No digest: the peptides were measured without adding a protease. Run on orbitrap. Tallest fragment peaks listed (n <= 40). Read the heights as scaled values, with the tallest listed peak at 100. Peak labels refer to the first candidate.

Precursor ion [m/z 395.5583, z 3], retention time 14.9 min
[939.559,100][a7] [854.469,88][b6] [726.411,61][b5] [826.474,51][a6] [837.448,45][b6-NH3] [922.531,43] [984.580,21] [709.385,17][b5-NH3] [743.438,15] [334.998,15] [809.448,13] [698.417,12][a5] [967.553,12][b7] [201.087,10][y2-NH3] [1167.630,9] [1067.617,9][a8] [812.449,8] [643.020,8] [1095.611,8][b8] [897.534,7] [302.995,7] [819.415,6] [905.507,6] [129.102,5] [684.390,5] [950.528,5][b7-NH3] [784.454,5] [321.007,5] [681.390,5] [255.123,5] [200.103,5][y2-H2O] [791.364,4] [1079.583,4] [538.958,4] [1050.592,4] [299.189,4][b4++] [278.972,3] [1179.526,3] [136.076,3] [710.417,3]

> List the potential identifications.
RRRQEQIQA - 99%

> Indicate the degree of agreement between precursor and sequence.
Taking 395.5584 as the calculated m/z, the error equals -0.3 ppm.